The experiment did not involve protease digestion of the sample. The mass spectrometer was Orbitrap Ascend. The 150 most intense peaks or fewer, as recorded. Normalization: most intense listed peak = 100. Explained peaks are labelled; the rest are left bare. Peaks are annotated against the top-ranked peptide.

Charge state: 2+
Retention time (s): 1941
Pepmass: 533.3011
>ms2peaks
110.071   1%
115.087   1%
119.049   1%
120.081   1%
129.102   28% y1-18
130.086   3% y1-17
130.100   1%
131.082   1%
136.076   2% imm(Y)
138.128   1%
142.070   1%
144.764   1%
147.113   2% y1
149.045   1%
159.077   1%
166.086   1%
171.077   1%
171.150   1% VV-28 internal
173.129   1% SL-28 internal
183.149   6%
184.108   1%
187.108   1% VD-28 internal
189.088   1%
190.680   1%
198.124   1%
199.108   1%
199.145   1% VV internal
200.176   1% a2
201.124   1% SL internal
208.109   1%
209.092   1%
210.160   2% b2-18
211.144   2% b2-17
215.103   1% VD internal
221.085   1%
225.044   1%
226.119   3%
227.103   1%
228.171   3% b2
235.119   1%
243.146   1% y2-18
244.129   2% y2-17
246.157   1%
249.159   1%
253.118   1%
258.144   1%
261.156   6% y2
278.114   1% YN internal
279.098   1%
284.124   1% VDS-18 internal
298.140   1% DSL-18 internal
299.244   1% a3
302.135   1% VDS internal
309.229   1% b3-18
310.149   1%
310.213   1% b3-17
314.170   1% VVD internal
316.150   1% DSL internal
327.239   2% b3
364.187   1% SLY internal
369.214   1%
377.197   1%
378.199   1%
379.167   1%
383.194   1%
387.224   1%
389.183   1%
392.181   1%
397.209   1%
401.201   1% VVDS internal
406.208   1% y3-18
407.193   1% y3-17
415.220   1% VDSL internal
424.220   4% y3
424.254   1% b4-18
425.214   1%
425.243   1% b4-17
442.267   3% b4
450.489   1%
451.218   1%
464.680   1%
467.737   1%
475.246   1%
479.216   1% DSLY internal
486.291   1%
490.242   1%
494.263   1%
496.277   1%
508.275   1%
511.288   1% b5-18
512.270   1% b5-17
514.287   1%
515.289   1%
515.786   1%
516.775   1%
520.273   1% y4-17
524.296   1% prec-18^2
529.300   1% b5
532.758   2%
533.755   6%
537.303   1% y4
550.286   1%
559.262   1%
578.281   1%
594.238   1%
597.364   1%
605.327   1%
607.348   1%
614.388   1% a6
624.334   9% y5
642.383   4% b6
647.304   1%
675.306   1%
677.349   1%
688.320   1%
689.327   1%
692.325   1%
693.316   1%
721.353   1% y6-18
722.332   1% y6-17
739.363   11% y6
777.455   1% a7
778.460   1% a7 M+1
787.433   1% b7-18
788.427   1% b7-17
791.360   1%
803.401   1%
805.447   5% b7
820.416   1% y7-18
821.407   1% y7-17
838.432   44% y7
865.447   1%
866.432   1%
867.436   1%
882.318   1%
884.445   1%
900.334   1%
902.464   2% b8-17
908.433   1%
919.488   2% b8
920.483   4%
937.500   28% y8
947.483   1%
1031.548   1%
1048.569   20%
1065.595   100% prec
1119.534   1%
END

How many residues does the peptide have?
Its length is 9 residues.

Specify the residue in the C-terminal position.
Lysine (K)

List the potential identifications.
KVVDSLYNK
Probability: 99%

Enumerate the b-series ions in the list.
b2, b3, b4, b5, b6, b7 and b8.